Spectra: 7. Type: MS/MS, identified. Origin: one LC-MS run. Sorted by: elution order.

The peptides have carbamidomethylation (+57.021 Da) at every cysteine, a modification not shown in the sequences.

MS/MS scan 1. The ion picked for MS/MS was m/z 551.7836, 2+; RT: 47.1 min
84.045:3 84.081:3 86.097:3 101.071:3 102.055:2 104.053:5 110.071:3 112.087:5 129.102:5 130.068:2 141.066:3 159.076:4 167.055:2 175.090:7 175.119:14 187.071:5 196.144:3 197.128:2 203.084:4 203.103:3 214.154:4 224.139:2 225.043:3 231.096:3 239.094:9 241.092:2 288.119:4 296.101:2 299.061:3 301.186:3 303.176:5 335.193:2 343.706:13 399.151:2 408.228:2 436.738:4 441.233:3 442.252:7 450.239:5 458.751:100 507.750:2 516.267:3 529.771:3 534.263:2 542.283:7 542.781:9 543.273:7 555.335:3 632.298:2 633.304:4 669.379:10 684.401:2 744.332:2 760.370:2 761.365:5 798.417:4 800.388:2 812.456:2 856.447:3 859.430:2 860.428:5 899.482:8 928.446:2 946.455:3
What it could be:
  ASEDQLRQR 99%
Molecular formula: C43H75N17O17; Calculated monoisotopic mass: 1101.5527 Da; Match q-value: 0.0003; Stretches of unproven order: D4-R7
Fragment matches:
84.045 3 imm. E-H2O
84.081 3 ?
86.097 3 imm. L/I
101.071 3 imm. Q
102.055 2 imm. E
104.053 5 ?
110.071 3 ?
112.087 5 imm. R-NH3
129.102 5 ?
130.068 2 ?
141.066 3 b2-H2O+
159.076 4 b2+
167.055 2 ?
175.090 7 ?
175.119 14 y1+
187.071 5 ?
196.144 3 ?
197.128 2 ?
203.084 4 ?
203.103 3 ?
214.154 4 ?
224.139 2 ?
225.043 3 ?
231.096 3 ?
239.094 9 ?
241.092 2 ?
288.119 4 b3+
296.101 2 ?
299.061 3 ?
301.186 3 ?
303.176 5 y2+
335.193 2 ?
343.706 13 ?
399.151 2 ?
408.228 2 y6++
436.738 4 ?
441.233 3 ?
442.252 7 y3-NH3+
450.239 5 ?
458.751 100 ?
507.750 2 y8-NH3++
516.267 3 y8++
529.771 3 ?
534.263 2 ?
542.283 7 ?
542.781 9 precursor-H2O++
543.273 7 precursor-NH3++
555.335 3 y4-NH3+
632.298 2 ?
633.304 4 ?
669.379 10 ?
684.401 2 ?
744.332 2 ?
760.370 2 ?
761.365 5 ?
798.417 4 y6-NH3+
800.388 2 b7+
812.456 2 ?
856.447 3 ?
859.430 2 ?
860.428 5 ?
899.482 8 ?
928.446 2 b8+
946.455 3 ?

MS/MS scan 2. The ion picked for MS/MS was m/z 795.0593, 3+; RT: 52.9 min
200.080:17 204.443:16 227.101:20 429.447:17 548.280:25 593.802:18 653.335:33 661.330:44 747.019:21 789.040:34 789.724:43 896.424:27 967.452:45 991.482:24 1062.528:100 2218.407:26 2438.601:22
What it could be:
  LYDRDVASAAPEKAENPAGHGSK 90%
Molecular formula: C101H159N31O36; Calculated monoisotopic mass: 2382.1564 Da; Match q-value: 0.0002; Stretches of unproven order: L1-R4, D5-A9, P11-K13, E15-N16, P17-K23
Fragment matches:
200.080 17 ?
204.443 16 ?
227.101 20 int PE
429.447 17 ?
548.280 25 b4+
593.802 18 ?
653.335 33 y7+
661.330 44 y13++
747.019 21 ?
789.040 34 ?
789.724 43 ?
896.424 27 y9+
967.452 45 y10+
991.482 24 b9+
1062.528 100 b10+
2218.407 26 ?
2438.601 22 ?

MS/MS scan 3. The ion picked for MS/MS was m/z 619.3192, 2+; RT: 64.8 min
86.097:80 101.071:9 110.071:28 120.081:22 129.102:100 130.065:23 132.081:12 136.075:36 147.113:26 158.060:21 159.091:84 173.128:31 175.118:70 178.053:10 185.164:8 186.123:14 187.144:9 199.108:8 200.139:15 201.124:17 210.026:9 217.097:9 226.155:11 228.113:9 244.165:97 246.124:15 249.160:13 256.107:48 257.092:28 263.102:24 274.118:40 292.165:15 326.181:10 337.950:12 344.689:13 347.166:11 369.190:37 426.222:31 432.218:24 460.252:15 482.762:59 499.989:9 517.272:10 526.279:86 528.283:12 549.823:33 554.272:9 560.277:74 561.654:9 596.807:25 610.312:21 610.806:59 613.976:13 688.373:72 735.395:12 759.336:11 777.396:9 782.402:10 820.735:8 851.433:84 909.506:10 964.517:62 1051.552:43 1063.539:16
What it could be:
  WSLYKQQER 99%
Molecular formula: C56H84N16O16; Calculated monoisotopic mass: 1236.6251 Da; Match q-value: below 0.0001; Stretches of unproven order: Q7-E8
Fragment matches:
86.097 80 imm. L/I
101.071 9 imm. Q
110.071 28 ?
120.081 22 ?
129.102 100 ?
130.065 23 ?
132.081 12 ?
136.075 36 imm. Y
147.113 26 ?
158.060 21 ?
159.091 84 imm. W
173.128 31 int SL-CO
175.118 70 y1+
178.053 10 ?
185.164 8 ?
186.123 14 ?
187.144 9 ?
199.108 8 ?
200.139 15 ?
201.124 17 int SL
210.026 9 ?
217.097 9 ?
226.155 11 ?
228.113 9 ?
244.165 97 ?
246.124 15 a2+
249.160 13 ?
256.107 48 b2-H2O+
257.092 28 ?
263.102 24 ?
274.118 40 b2+
292.165 15 int YK
326.181 10 ?
337.950 12 ?
344.689 13 y5++
347.166 11 ?
369.190 37 b3-H2O+
426.222 31 y6++
432.218 24 y3+
460.252 15 ?
482.762 59 y7++
499.989 9 ?
517.272 10 y8-H2O++
526.279 86 y8++
528.283 12 ?
549.823 33 ?
554.272 9 ?
560.277 74 y4+
561.654 9 ?
596.807 25 ?
610.312 21 precursor-H2O++
610.806 59 precursor-NH3++
613.976 13 ?
688.373 72 y5+
735.395 12 ?
759.336 11 ?
777.396 9 ?
782.402 10 ?
820.735 8 ?
851.433 84 y6+
909.506 10 ?
964.517 62 y7+
1051.552 43 y8+
1063.539 16 ?

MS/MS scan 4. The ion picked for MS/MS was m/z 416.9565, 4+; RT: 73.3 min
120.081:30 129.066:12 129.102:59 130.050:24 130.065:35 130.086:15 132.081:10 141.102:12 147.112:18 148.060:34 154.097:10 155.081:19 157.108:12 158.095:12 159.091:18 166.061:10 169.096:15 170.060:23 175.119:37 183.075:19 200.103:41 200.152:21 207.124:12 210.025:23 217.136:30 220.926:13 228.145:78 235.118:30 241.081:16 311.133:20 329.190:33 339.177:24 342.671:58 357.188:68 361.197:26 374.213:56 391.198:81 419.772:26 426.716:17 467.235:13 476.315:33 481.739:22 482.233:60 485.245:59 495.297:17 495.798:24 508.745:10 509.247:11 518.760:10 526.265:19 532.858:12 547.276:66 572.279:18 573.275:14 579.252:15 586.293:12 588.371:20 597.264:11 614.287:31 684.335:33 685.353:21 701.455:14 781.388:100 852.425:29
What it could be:
  RAEQEAQAPHWWR 99%
Molecular formula: C74H105N25O20; Calculated monoisotopic mass: 1663.7968 Da; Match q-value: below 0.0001; Stretches of unproven order: R1-A2, A6-Q7
Fragment matches:
120.081 30 ?
129.066 12 ?
129.102 59 ?
130.050 24 ?
130.065 35 ?
130.086 15 ?
132.081 10 ?
141.102 12 int AP-CO
147.112 18 ?
148.060 34 ?
154.097 10 ?
155.081 19 ?
157.108 12 y1-H2O+
158.095 12 ?
159.091 18 imm. W
166.061 10 ?
169.096 15 int AP
170.060 23 ?
175.119 37 y1+
183.075 19 ?
200.103 41 int AQ
200.152 21 a2+
207.124 12 int PH-CO
210.025 23 ?
217.136 30 ?
220.926 13 ?
228.145 78 b2+
235.118 30 int PH
241.081 16 ?
311.133 20 ?
329.190 33 a3+
339.177 24 b3-H2O+
342.671 58 y4++
357.188 68 b3+
361.197 26 y2+
374.213 56 ?
391.198 81 y5++
419.772 26 ?
426.716 17 y6++
467.235 13 b4-H2O+
476.315 33 ?
481.739 22 ?
482.233 60 b9-H2O++
485.245 59 b4+
495.297 17 ?
495.798 24 ?
508.745 10 ?
509.247 11 ?
518.760 10 ?
526.265 19 y8++
532.858 12 ?
547.276 66 y3+
572.279 18 ?
573.275 14 ?
579.252 15 ?
586.293 12 a5+
588.371 20 ?
597.264 11 b5-NH3+
614.287 31 b5+
684.335 33 y4+
685.353 21 ?
701.455 14 ?
781.388 100 y5+
852.425 29 y6+

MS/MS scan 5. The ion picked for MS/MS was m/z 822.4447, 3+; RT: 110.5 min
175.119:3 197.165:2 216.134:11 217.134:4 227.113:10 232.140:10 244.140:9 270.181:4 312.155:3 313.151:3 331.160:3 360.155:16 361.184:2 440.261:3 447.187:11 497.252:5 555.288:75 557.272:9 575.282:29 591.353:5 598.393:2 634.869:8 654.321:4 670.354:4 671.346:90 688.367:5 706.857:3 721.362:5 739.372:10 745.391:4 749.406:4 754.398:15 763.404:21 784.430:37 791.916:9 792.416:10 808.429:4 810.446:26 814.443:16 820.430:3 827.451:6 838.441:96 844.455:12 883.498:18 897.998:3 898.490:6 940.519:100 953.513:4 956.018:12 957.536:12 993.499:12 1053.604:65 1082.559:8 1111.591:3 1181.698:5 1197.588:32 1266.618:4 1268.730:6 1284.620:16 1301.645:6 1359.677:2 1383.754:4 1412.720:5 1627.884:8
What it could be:
  SRPVDPSVPFDSKLGVIPNVEGR 99%
Molecular formula: C109H177N31O34; Calculated monoisotopic mass: 2464.3074 Da; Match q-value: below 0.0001; Stretches of unproven order: S1-R2, P3-V4, P6-S7, P9-F10, P18-V20
Fragment matches:
175.119 3 y1+
197.165 2 ?
216.134 11 int SK
217.134 4 ?
227.113 10 b2-NH3+
232.140 10 y2+
244.140 9 b2+
270.181 4 int LGV
312.155 3 int PVD
313.151 3 int DSK-H2O
331.160 3 int DSK
360.155 16 int PFD
361.184 2 y3+
440.261 3 b4+
447.187 11 int PFDS
497.252 5 ?
555.288 75 b5+
557.272 9 y5-NH3+
575.282 29 int PFDSK
591.353 5 y11++
598.393 2 ?
634.869 8 y12++
654.321 4 y6-NH3+
670.354 4 ?
671.346 90 y6+
688.367 5 int PFDSKL
706.857 3 b13++
721.362 5 b7-H2O+
739.372 10 b7+
745.391 4 ?
749.406 4 ?
754.398 15 b14-H2O++
763.404 21 b14++
784.430 37 y7+
791.916 9 b15++
792.416 10 b15++ M+1
808.429 4 ?
810.446 26 a8+
814.443 16 y15++
820.430 3 b8-H2O+
827.451 6 ?
838.441 96 b8+
844.455 12 ?
883.498 18 y8+
897.998 3 b17++
898.490 6 y17-H2O++
940.519 100 y9+
953.513 4 ?
956.018 12 y18++
957.536 12 ?
993.499 12 ?
1053.604 65 y10+
1082.559 8 b10+
1111.591 3 y21++
1181.698 5 y11+
1197.588 32 b11+
1266.618 4 b12-H2O+
1268.730 6 y12+
1284.620 16 b12+
1301.645 6 ?
1359.677 2 ?
1383.754 4 y13+
1412.720 5 b13+
1627.884 8 y15+

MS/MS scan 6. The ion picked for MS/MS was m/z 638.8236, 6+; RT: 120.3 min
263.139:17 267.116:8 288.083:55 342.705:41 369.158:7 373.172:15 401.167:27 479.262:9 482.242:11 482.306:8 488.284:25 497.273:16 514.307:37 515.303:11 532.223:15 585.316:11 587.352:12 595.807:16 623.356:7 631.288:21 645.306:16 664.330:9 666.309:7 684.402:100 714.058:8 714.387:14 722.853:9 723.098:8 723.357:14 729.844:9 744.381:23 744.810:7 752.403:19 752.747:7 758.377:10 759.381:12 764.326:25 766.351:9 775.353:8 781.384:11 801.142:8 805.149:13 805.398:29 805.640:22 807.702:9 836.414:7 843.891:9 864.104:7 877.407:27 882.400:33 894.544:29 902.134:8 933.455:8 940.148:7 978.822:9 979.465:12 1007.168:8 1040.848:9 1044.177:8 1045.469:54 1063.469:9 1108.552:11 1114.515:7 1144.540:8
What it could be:
  KTVQGPPTSDDIFEREYKYGAHNYHPLPVALER 90%
Molecular formula: C173H259N47O52; Calculated monoisotopic mass: 3826.9067 Da; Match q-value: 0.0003; Stretches of unproven order: K1-G5, S9-E14, E16-H25, P26-L27, A30-R33
Fragment matches:
263.139 17 ?
267.116 8 ?
288.083 55 ?
342.705 41 y6++
369.158 7 ?
373.172 15 ?
401.167 27 int PTSD
479.262 9 ?
482.242 11 ?
482.306 8 ?
488.284 25 y4+
497.273 16 b5-NH3+
514.307 37 b5+
515.303 11 ?
532.223 15 ?
585.316 11 ?
587.352 12 y5+
595.807 16 ?
623.356 7 ?
631.288 21 ?
645.306 16 ?
664.330 9 ?
666.309 7 ?
684.402 100 y6+
714.058 8 ?
714.387 14 y12-H2O++
722.853 9 ?
723.098 8 ?
723.357 14 ?
729.844 9 ?
744.381 23 ?
744.810 7 ?
752.403 19 ?
752.747 7 ?
758.377 10 b14++
759.381 12 ?
764.326 25 ?
766.351 9 ?
775.353 8 ?
781.384 11 ?
801.142 8 ?
805.149 13 ?
805.398 29 ?
805.640 22 ?
807.702 9 ?
836.414 7 b15++
843.891 9 ?
864.104 7 ?
877.407 27 ?
882.400 33 ?
894.544 29 y8+
902.134 8 ?
933.455 8 ?
940.148 7 ?
978.822 9 ?
979.465 12 ?
1007.168 8 y25+++
1040.848 9 y26+++
1044.177 8 ?
1045.469 54 ?
1063.469 9 ?
1108.552 11 ?
1114.515 7 ?
1144.540 8 ?

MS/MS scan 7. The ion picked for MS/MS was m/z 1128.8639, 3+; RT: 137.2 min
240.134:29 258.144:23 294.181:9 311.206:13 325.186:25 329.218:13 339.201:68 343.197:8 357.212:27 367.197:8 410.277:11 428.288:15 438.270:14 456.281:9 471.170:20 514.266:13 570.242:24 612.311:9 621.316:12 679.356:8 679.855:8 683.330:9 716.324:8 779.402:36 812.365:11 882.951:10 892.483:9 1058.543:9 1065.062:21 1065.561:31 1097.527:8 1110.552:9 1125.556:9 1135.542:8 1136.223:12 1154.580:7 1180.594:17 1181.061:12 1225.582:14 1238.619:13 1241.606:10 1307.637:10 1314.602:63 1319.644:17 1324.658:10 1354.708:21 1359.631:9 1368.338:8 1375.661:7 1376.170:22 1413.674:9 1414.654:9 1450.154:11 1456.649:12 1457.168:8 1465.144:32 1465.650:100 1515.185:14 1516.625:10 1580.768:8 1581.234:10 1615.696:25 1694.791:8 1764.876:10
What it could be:
  GLSVVPDEEVIEMYEGSHVPLEQMSDFYGK 90%
Molecular formula: C150H226N34O51S2; Calculated monoisotopic mass: 3383.5578 Da; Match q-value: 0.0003; Stretches of unproven order: G1-S3, P6-E15, G16-H18, P20-M24, S25-D26, Y28-K30
Fragment matches:
240.134 29 b3-H2O+
258.144 23 b3+
294.181 9 ?
311.206 13 ?
325.186 25 ?
329.218 13 a4+
339.201 68 b4-H2O+
343.197 8 ?
357.212 27 b4+
367.197 8 y3+
410.277 11 ?
428.288 15 a5+
438.270 14 b5-H2O+
456.281 9 b5+
471.170 20 int PDEE
514.266 13 y4+
570.242 24 int PDEEV
612.311 9 ?
621.316 12 ?
679.356 8 ?
679.855 8 ?
683.330 9 ?
716.324 8 y6+
779.402 36 ?
812.365 11 ?
882.951 10 ?
892.483 9 ?
1058.543 9 ?
1065.062 21 ?
1065.561 31 ?
1097.527 8 ?
1110.552 9 ?
1125.556 9 ?
1135.542 8 ?
1136.223 12 ?
1154.580 7 ?
1180.594 17 ?
1181.061 12 ?
1225.582 14 ?
1238.619 13 ?
1241.606 10 ?
1307.637 10 ?
1314.602 63 y11+
1319.644 17 ?
1324.658 10 ?
1354.708 21 ?
1359.631 9 ?
1368.338 8 ?
1375.661 7 ?
1376.170 22 ?
1413.674 9 y12+
1414.654 9 ?
1450.154 11 ?
1456.649 12 ?
1457.168 8 ?
1465.144 32 y25++
1465.650 100 y25++ M+1
1515.185 14 ?
1516.625 10 ?
1580.768 8 ?
1581.234 10 ?
1615.696 25 ?
1694.791 8 y15+
1764.876 10 ?

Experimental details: The study's record names Homo sapiens and Mus musculus. Proteins were proteolysed with trypsin. MS used: Q Exactive.